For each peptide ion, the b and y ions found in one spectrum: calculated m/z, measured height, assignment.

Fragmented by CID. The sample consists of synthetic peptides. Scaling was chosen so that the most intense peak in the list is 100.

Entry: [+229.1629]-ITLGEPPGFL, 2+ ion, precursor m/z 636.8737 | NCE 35
743.450[100.0] = b5
530.297[83.0] = y5
557.386[12.8] = b3
994.577[6.4] = b8
614.407[4.3] = b4
840.503[4.3] = b6
433.245[3.2] = y4
279.170[2.1] = y2
716.361[2.1] = y7
343.254[1.1] = b1
930.493[1.1] = y9

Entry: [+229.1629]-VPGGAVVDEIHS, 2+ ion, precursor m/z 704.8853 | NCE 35
652.364[100.0] = b11²⁺
1166.662[92.0] = b10
1080.532[48.0] = y11
1053.578[39.0] = b9
329.239[32.0] = b1
924.535[25.0] = b8
243.109[17.0] = y2
809.508[13.0] = b7
710.440[12.0] = b6
356.193[10.0] = y3
611.371[10.0] = b5
485.235[9.0] = y4
600.262[4.0] = y5
540.770[2.0] = y11²⁺
540.334[1.0] = b4
926.458[1.0] = y9

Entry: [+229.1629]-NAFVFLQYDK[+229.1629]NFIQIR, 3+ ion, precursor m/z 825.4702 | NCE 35
574.361[100.0] = y7²⁺
1030.074[33.0] = b13²⁺
973.532[28.0] = b12²⁺
1150.646[26.0] = b15²⁺
1094.104[25.0] = b14²⁺
661.387[24.0] = b4
808.456[24.0] = b5
1327.688[23.0] = b9
562.319[22.0] = b3
1066.099[19.0] = y15²⁺
907.512[18.0] = y12²⁺
957.046[17.0] = y13²⁺
921.540[14.0] = b6
713.406[13.0] = y9²⁺
344.213[12.0] = b1
899.998[12.0] = b11²⁺
1049.598[12.0] = b7
415.250[11.0] = b2
777.435[10.0] = y10²⁺
790.457[10.0] = y6
842.977[8.0] = b10²⁺
1147.715[8.0] = y7
416.262[7.0] = y3
631.875[6.0] = y8²⁺
676.414[6.0] = y5
1425.805[5.0] = y9
529.346[4.0] = y4
1262.742[4.0] = y8
833.978[3.0] = y11²⁺
288.203[2.0] = y2
1212.661[2.0] = b8
1553.864[2.0] = y10
1814.016[1.0] = y12

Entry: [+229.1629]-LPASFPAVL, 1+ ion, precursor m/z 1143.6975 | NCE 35
1012.603[100.0] = b8
745.445[92.0] = b5
801.451[38.0] = y8
913.534[36.0] = b7
598.376[35.0] = b4
511.344[12.0] = b3
343.254[10.0] = b1
399.260[7.0] = y4
842.497[4.0] = b6
440.307[2.0] = b2
546.329[2.0] = y5

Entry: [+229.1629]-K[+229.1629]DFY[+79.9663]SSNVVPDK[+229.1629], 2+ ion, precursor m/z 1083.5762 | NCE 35
588.355[100.0] = y3
1578.797[94.0] = b9
1579.724[63.0] = y11
376.276[58.0] = y1
702.455[41.0] = b2
1790.877[33.0] = b11
1479.729[26.0] = b8
687.424[21.0] = y4
587.428[19.0] = b1
1464.697[17.0] = y10
1074.599[15.0] = y8
900.535[8.0] = y6
786.492[7.0] = y5
1380.660[7.0] = b7
987.567[6.0] = y7
740.368[5.0] = b8²⁺
849.523[5.0] = b3
690.834[4.0] = b7²⁺
895.942[4.0] = b11²⁺
1092.553[4.0] = b4
1317.629[4.0] = y9
1675.850[4.0] = b10
491.303[2.0] = y2
659.318[2.0] = y9²⁺
789.902[2.0] = b9²⁺

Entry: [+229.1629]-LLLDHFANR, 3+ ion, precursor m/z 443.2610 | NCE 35
507.267[100.0] = y4
684.449[86.5] = b4
322.667[83.8] = y5²⁺
411.258[72.9] = b5²⁺
360.199[64.8] = y3
484.792[24.3] = b6²⁺
569.422[13.5] = b3
380.180[10.8] = y6²⁺
456.338[10.8] = b2
577.332[10.8] = b8²⁺
175.119[5.4] = y1
289.162[5.4] = y2
343.254[5.4] = b1
520.311[5.4] = b7²⁺
644.326[5.4] = y5
821.508[5.4] = b5

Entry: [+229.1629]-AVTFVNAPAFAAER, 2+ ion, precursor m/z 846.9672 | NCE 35
1293.659[100.0] = y12
946.474[92.0] = y9
932.540[85.0] = b7
761.394[72.0] = y7
1045.542[68.0] = y10
747.460[64.0] = b5
648.392[58.0] = b4
1192.611[56.0] = y11
861.503[46.0] = b6
400.276[45.0] = b2
1392.727[45.0] = y13
501.323[42.0] = b3
301.207[36.0] = b1
832.431[28.0] = y8
1518.815[19.0] = b13
1100.630[13.0] = b9
1247.699[9.0] = b10
1318.736[8.0] = b11
446.236[6.0] = y4
593.304[5.0] = y5
1389.773[5.0] = b12
473.741[4.0] = y9²⁺
647.333[4.0] = y12²⁺
375.199[3.0] = y3
664.341[3.0] = y6
1029.593[3.0] = b8

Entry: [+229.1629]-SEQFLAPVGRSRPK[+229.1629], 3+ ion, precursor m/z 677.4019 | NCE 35
657.872[100.0] = b10²⁺
929.584[41.0] = y6
792.980[33.0] = y12²⁺
473.328[30.0] = y2
779.439[20.0] = b12²⁺
721.372[13.0] = b4
857.502[13.0] = y13²⁺
905.493[13.0] = b6
446.245[12.0] = b2
728.951[11.0] = y11²⁺
598.875[10.0] = y9²⁺
834.456[10.0] = b5
563.356[8.0] = y8²⁺
574.303[8.0] = b3
716.462[8.0] = y4
376.276[6.0] = y1
629.430[6.0] = y3
317.202[4.0] = b1
358.734[3.0] = y4²⁺
436.785[3.0] = y5²⁺
514.830[3.0] = y7²⁺
701.388[3.0] = b11²⁺
465.296[2.0] = y6²⁺
827.965[2.0] = b13²⁺
1196.743[2.0] = y9
872.563[1.0] = y5
1101.614[1.0] = b8
1125.705[1.0] = y8

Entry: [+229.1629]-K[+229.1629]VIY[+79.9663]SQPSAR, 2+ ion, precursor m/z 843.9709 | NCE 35
1100.514[100.0] = y9
587.428[92.0] = b1
799.581[71.0] = b3
1257.701[71.0] = b6
430.241[64.0] = y4
686.497[48.0] = b2
1001.445[37.0] = y8
756.915[34.0] = b9²⁺
629.354[29.0] = b6²⁺
888.361[26.0] = y7
645.331[21.0] = y6
1512.823[20.0] = b9
558.299[17.0] = y5
1042.610[16.0] = b4
1129.642[11.0] = b5
721.396[5.0] = b8²⁺
1354.754[5.0] = b7
1441.786[5.0] = b8
333.188[4.0] = y3
677.880[4.0] = b7²⁺
565.325[3.0] = b5²⁺
246.156[2.0] = y2
444.684[2.0] = y7²⁺
550.760[2.0] = y9²⁺

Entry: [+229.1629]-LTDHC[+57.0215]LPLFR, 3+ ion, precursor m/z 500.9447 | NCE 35
532.324[100.0] = y4
428.713[66.0] = b5²⁺
485.255[32.0] = b6²⁺
645.408[30.0] = y5
471.753[29.0] = y7²⁺
533.781[28.0] = b7²⁺
559.329[26.0] = b3
348.698[25.0] = b4²⁺
805.439[19.0] = y6
696.388[13.0] = b4
403.223[7.0] = y6²⁺
266.666[4.0] = y4²⁺
590.323[4.0] = b8²⁺
435.271[3.0] = y3
322.187[2.0] = y2
175.119[1.0] = y1
663.858[1.0] = b9²⁺
856.418[1.0] = b5
969.503[1.0] = b6